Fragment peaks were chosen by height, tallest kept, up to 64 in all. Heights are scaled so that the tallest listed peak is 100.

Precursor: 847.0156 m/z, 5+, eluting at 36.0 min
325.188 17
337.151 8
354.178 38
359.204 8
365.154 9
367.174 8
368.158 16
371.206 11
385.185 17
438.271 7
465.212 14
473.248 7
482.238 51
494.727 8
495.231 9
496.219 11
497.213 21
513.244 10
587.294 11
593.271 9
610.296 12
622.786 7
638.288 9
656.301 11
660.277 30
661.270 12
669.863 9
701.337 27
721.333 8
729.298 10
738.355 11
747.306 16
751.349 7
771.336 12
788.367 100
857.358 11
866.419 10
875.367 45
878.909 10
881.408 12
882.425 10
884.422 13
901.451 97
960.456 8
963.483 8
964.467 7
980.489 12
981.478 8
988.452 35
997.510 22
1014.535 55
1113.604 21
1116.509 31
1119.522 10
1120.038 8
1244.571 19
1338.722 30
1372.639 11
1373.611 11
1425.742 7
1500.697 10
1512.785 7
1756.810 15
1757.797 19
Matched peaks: {"y3": 359.20, "y4": 473.25, "y5": 587.29, "y6": 701.34, "y7": 788.37, "y8": 901.45, "y9": 1014.54, "y10": 1113.60, "y12": 1338.72, "y12 2+": 669.86, "y13": 1425.74, "y14": 1512.79, "y18 2+": 997.51, "b5": 497.21, "b6": 660.28, "b7": 747.31, "b8": 875.37, "b9": 988.45, "b9 2+": 494.73, "b10": 1116.51, "b11": 1244.57, "b11 2+": 622.79, "b12": 1372.64, "b13": 1500.70, "b15": 1756.81, "b15 2+": 878.91, "b19 2+": 1119.52, "y7-NH3": 771.34, "y8-NH3": 884.42, "b4-H2O": 365.15, "b7-H2O": 729.30, "b8-H2O": 857.36, "a9": 960.46, "PQV internal": 325.19, "QQP internal": 354.18, "QQQ internal": 385.19, "PQVI internal": 438.27, "QQQP internal": 482.24, "QQQQ internal": 513.24, "PQQQSS internal": 656.30, "b9 2+ isotope": 495.23}
Candidate: HGSTNYSQLQQQQQQPQQQPQQQSSPQVIISNNNSPR 99%
PTMs: none; Formula: C174H276N60O64; Calculated mass: 4230.0187 Da; Explained intensity: 79%; Organism: Dictyostelium discoideum; Precursor neutral mass: 4230.042 Da; Stretches of unproven order: H1-N5, P16-Q19, P20-Q23, P26-Q27, S35-R37

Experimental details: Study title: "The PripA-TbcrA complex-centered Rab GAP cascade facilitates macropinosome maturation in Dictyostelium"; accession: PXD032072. Organism: Dictyostelium discoideum. Anti-GFP immunoprecipitation from cell lysates, SDS-PAGE, lane cut into three slices, in-gel trypsin digestion; Easy-nLC1000 C18 120 min gradient, Q Exactive top-15 DDA HCD. Proteolysis: trypsin. The mass spectrometer used was Q Exactive, with HCD as the fragmentation method.